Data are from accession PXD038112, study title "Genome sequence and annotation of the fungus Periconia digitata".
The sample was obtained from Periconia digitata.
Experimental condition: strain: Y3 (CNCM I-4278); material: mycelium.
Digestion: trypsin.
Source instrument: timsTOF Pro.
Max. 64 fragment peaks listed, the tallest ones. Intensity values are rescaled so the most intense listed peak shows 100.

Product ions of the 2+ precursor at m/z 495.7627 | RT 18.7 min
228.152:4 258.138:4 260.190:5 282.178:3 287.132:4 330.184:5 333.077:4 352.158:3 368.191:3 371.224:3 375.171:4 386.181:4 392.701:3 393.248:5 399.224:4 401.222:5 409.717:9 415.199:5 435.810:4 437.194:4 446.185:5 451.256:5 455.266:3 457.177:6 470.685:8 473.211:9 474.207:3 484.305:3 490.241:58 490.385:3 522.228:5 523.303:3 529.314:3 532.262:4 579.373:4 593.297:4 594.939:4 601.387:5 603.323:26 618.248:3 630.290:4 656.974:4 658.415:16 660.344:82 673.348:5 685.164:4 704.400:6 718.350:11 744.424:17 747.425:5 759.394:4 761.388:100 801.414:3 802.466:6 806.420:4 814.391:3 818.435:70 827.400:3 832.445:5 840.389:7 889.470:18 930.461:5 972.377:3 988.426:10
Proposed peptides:
  TAC(+57.02)GDLIIK (99%)
PTMs: carbamidomethylation on C3
Chemical formula: C42H75N11O14S
Calculated mass: 989.5216 Da
Bond coverage: 4 of 8
From protein: Importin N-terminal domain-containing protein (PDIGIT_LOCUS789, A0A9W4U3N3)
Residues: 409-417
Taxon: Periconia digitata
Order not shown by the fragments: C3-G4, D5-L6, I7-K9
Peak identities:
y7^2	409.72
y5	601.39
b6	618.25
y7-NH3	801.41
y7	818.44
y8	889.47